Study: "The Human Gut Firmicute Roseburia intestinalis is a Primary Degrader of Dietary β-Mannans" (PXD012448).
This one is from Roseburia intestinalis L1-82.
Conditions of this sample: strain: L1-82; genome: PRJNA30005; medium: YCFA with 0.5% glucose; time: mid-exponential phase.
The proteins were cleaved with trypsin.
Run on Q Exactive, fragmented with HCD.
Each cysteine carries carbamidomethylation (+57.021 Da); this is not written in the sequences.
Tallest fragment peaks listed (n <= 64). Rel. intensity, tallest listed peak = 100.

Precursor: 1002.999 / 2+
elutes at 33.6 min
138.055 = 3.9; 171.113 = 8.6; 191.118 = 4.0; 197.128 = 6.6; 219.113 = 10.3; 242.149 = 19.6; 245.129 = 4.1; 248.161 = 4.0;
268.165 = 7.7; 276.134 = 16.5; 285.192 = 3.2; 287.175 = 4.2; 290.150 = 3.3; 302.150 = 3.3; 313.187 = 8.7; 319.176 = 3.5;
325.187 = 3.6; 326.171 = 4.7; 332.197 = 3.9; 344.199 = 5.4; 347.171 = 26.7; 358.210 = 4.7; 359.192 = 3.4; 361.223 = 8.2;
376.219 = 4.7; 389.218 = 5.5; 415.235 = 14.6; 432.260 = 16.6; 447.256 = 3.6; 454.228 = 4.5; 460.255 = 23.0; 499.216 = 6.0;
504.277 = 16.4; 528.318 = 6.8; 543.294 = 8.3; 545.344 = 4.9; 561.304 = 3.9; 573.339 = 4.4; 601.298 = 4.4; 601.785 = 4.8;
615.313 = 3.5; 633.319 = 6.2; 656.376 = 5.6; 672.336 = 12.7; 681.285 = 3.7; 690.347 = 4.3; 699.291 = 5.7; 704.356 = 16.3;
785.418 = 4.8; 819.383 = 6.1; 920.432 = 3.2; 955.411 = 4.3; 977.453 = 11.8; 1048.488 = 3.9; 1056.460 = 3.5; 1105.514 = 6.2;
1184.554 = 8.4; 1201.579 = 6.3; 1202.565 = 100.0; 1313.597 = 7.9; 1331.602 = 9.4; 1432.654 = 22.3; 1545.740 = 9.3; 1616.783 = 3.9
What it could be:
  LGAFALTEPGAGTDAQ[Deamidated]GAQTK (confidence 0.99)
PTMs: deamidation on Q16
Chemical formula: C86H137N23O32
Calculated monoisotopic mass: 2003.9800 Da
Backbone bonds with an ion: 18 of 20
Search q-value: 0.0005
Source protein: Acyl-CoA dehydrogenase, C-terminal domain protein (bcd, C7G575)
Neutral mass: 2003.983 Da
Order not fixed by the main ion series: L1-G2, T20-K21
Peak assignments: b2 171.113; internal AF-CO 191.118; internal AF 219.113; b3 242.149; y2 248.161; internal GAF 276.134; internal AFA 290.150; internal FAL 332.197; internal GAFA 347.171; y3-H2O 358.210; y3-NH3 359.192; a4 361.223; y3 376.219; b4 389.218; a5 432.260; y4 447.256; b5 460.255; internal PGAGTD 499.216; y5 504.277; a6 545.344; b6 573.339; y13++ 601.785; y6-H2O 615.313; y6 633.319; b7-H2O 656.376; y7 704.356; b8-H2O 785.418; y8 819.383; y9 920.432; y10 977.453; y11 1048.488; y12 1105.514; y13-H2O 1184.554; y13 1202.565; y14-H2O 1313.597; y14 1331.602; y15 1432.654; y16 1545.740; y17 1616.783